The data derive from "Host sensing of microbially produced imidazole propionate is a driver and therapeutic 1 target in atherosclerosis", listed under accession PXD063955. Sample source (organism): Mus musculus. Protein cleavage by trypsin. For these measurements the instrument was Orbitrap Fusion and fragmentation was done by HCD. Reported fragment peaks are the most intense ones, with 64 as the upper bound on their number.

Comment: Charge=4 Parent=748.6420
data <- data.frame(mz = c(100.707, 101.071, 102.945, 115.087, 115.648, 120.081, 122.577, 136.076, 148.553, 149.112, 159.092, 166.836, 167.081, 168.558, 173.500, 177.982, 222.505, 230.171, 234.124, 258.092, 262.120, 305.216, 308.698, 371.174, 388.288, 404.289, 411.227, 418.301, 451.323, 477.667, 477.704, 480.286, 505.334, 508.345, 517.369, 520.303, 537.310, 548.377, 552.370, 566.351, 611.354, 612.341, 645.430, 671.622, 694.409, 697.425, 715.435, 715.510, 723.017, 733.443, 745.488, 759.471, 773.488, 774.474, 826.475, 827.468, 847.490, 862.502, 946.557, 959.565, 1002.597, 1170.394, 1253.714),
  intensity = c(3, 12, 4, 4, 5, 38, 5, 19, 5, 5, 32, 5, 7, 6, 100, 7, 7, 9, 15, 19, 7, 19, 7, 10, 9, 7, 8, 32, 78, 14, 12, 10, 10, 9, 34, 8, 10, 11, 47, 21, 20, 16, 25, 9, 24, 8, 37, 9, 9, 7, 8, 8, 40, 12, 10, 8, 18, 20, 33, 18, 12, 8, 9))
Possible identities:
1. (tmtpro)-LVQQWNLQDNDDDQLFYTK(tmtpro) [secure]
Chemical formula: C122[13C]14H205N29[15N]4O42
Calculated monoisotopic mass: 2990.5271 Da
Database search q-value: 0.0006
From protein: Procollagen-lysine,2-oxoglutarate 5-dioxygenase 2 (Plod2, Q9R0B9)
Precursor neutral mass: 2990.539 Da
Residues whose order the peaks leave open: N6-L15
Explained peaks: 101.071 immonium Q | 120.081 immonium F | 136.076 immonium Y | 159.092 immonium W | 305.216 intact tag | 418.301 b1 | 451.323 y1 | 517.369 b2 | 552.370 y2 | 645.430 b3 | 697.425 y3-H2O | 715.435 y3 | 745.488 a4 | 773.488 b4 | 862.502 y4 | 959.565 b5